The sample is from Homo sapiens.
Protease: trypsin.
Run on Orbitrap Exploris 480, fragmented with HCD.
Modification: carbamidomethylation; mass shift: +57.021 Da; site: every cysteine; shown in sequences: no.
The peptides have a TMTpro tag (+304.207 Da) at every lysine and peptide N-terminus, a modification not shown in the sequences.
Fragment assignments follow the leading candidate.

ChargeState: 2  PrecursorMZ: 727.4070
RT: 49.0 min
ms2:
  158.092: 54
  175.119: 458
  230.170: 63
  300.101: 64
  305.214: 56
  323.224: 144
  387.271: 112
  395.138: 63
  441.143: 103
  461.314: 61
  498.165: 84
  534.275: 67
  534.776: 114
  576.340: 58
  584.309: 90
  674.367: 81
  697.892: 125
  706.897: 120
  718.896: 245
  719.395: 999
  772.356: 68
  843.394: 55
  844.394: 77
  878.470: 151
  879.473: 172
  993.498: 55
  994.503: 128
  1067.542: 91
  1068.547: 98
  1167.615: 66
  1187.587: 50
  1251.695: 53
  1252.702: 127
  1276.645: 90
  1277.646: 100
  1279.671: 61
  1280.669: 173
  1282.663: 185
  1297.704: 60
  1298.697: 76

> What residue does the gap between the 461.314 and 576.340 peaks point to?
Here the gap is 115.026, a match for aspartate (D) with its residue mass of 115.027.

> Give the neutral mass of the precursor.
1452.799 Da, i.e. (m/z − 1.00728) × 2.

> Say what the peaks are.
175.119,y1 +R
387.271,y3 +VL
878.470,y7
993.498,y8 +D
461.314,b1 +R
576.340,b2 +D
1067.542,b6
534.275,b6^2+
158.092,y1-NH3
718.896,precursor-NH3^2+
305.214,whole tag
1068.547,b6 M+1

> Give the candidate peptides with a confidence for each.
RDSFQEVLR
Chance of being right: 0.95
Lower-ranked matches: n/a

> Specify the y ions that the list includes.
y1, y3, y7 and y8.

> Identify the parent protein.
Collagen alpha-3(VI) chain (COL6A3, P12111), residues 1652 to 1660.

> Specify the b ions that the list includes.
b1, b2 and b6.